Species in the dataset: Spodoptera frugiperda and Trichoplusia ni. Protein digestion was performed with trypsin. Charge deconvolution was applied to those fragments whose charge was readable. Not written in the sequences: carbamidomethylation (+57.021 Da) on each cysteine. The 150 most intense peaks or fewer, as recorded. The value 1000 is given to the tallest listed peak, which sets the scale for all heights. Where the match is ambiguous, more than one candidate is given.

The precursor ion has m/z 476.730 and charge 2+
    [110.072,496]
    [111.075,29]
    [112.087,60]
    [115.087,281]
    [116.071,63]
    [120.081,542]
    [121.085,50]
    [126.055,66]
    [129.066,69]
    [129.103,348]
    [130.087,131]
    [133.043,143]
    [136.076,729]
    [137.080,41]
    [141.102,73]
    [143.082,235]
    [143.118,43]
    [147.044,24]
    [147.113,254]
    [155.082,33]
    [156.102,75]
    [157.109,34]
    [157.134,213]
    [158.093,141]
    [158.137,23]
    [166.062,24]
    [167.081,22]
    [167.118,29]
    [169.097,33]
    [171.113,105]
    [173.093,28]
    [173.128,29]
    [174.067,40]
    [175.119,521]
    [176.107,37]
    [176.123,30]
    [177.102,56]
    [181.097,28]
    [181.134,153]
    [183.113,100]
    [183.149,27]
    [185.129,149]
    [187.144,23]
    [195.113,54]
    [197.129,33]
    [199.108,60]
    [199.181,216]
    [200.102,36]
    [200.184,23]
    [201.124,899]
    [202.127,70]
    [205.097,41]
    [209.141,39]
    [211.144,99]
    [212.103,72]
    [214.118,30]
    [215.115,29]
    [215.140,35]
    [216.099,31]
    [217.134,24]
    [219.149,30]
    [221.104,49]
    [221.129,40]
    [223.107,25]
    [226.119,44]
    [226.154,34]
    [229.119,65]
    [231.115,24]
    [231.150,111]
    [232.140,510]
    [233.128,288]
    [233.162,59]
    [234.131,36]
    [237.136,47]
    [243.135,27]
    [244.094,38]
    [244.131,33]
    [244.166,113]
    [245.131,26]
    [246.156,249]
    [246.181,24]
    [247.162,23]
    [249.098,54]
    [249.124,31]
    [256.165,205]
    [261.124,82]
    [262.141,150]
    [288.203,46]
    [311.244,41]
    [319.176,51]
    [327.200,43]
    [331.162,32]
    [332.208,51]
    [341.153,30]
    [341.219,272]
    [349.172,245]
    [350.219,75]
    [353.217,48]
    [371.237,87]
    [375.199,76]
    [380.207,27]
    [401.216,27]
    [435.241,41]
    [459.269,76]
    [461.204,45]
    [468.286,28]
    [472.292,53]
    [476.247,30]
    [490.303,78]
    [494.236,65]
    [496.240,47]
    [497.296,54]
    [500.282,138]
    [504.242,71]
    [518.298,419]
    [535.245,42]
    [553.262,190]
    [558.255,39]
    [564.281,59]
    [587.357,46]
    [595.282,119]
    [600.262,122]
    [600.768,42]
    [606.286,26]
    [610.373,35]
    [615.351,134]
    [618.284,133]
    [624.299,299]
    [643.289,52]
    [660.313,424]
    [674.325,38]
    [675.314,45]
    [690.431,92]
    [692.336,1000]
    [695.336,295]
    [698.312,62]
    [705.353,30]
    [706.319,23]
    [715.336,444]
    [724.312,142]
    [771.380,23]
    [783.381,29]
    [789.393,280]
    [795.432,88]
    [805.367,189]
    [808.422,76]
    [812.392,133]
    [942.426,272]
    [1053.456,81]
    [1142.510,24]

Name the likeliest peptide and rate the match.
YPPTFDGR, probability 99%

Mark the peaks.
112.087: Imm-R-NH3, 120.081: Imm-F, 121.085: Imm-F isotope, 136.076: Imm-Y, 137.080: Imm-Y isotope, 157.109: y1-H2O, 158.093: y1-NH3, 175.119: y1, 176.123: y1 isotope, 215.115: y2-NH3, 232.140: y2, 233.128: a2, 234.131: a2 isotope, 261.124: b2, 461.204: int PTFD, 494.236: y4, 558.255: int PPTFD, 595.282: y5, 674.325: y6-H2O, 675.314: y6-NH3, 692.336: y6, 771.380: y7-H2O, 789.393: y7

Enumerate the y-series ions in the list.
y1, y2, y4, y5, y6 and y7.

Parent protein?
tRNA(His) guanylyltransferase (LOC118273200, A0A9R0EMZ7, Spodoptera frugiperda), residues 146 to 153; number of other genes with the same peptide: 2.